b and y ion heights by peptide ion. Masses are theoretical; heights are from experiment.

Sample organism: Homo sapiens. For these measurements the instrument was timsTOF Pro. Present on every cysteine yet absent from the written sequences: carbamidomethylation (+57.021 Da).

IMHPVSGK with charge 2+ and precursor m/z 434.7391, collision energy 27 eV
<pre>
291.166 <66> (y3)
382.191 <73> (b3)
390.235 <100> (y4)
479.243 <57> (b4)
487.287 <55> (y5)
624.346 <87> (y6)
755.387 <19> (y7)
</pre>

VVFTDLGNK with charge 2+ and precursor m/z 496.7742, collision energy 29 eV
<pre>
318.177 <37> (y3)
431.261 <49> (y4)
546.288 <96> (y5)
562.287 <100> (b5)
647.336 <59> (y6)
675.371 <6> (b6)
794.404 <88> (y7)
893.473 <53> (y8)
</pre>

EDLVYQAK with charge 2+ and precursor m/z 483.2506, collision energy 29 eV
<pre>
245.077 <47> (b2)
346.208 <67> (y3)
509.272 <100> (y4)
608.340 <86> (y5)
721.424 <34> (y6)
836.451 <27> (y7)
</pre>